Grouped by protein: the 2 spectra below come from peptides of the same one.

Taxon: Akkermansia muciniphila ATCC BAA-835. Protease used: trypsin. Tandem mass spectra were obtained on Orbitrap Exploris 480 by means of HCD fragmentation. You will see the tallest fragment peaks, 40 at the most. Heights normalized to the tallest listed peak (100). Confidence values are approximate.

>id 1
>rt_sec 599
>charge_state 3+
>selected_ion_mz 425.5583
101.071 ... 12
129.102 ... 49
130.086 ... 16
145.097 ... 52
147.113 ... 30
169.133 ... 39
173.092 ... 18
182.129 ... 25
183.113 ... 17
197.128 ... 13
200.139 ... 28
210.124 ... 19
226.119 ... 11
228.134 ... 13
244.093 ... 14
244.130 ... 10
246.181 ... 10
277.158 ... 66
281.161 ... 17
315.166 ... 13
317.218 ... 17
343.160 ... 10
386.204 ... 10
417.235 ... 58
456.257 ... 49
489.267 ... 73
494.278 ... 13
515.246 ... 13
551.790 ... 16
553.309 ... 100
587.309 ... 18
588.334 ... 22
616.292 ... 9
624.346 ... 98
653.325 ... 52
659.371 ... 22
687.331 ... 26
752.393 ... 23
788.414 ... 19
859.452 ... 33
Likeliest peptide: TADKAEAVGDAVK (prob. 0.99)
Fragment assignments:
* 147.11 = y(1) +K
* 246.18 = y(2) +V
* 317.22 = y(3) +A
* 489.27 = y(5) +GD
* 588.33 = y(6) +V
* 659.37 = y(7) +A
* 788.41 = y(8) +E
* 859.45 = y(9) +A
* 494.28 = y(10)++ +K
* 551.79 = y(11)++ +D
* 587.31 = y(12)++ +A
* 173.09 = b(2) +TA
* 244.13 = b(5)++ +DKA
* 616.29 = b(6) +E
* 687.33 = b(7) +A
* 515.25 = b(11)++
* 129.10 = y(1)-H2O
* 130.09 = y(1)-NH3
* 145.10 = a(2)
* 228.13 = AVG internal
* 244.09 = GDA internal
* 315.17 = ADK internal
* 343.16 = AVGD internal
* 386.20 = ADKA internal

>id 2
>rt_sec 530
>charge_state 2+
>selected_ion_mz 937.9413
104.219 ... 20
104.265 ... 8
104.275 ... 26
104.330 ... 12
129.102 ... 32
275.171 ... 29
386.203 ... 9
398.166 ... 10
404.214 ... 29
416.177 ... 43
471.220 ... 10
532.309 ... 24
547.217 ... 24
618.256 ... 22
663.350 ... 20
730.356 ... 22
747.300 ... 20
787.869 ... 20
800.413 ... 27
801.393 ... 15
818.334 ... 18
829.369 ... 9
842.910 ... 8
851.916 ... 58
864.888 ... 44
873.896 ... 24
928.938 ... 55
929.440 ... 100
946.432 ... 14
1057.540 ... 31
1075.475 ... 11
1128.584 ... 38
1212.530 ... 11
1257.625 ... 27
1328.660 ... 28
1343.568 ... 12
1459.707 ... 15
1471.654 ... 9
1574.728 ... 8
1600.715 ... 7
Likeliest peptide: GDKDMAEAKEHMKEGAK (prob. 0.99)
Fragment assignments:
* 275.17 = y(3) +GAK
* 404.21 = y(4) +E
* 532.31 = y(5) +K
* 663.35 = y(6) +M
* 800.41 = y(7) +H
* 1057.54 = y(9) +KE
* 1128.58 = y(10) +A
* 1257.63 = y(11) +E
* 1328.66 = y(12) +A
* 1459.71 = y(13) +M
* 730.36 = y(13)++
* 1574.73 = y(14) +D
* 787.87 = y(14)++
* 851.92 = y(15)++ +K
* 416.18 = b(4)
* 547.22 = b(5) +M
* 618.26 = b(6) +A
* 747.30 = b(7) +E
* 818.33 = b(8) +A
* 946.43 = b(9) +K
* 1075.48 = b(10) +E
* 1212.53 = b(11) +H
* 1343.57 = b(12) +M
* 1471.65 = b(13) +K
* 1600.72 = b(14) +E
* 829.37 = b(15)++ +G
* 864.89 = b(16)++ +A
* 129.10 = y(1)-H2O
* 386.20 = y(4)-H2O
* 842.91 = y(15)-H2O++
* 398.17 = b(4)-H2O
* 928.94 = p-H2O++
* 929.44 = p-H2O++ M+1

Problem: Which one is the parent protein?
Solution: Late embryogenesis abundant protein (Amuc_0882, B2UQI0).

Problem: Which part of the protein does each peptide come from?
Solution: GDKDMAEAKEHMKEGAK (33-49), TADKAEAVGDAVK (95-107).

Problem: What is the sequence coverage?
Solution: covered=30; length=109 residues; coverage=28%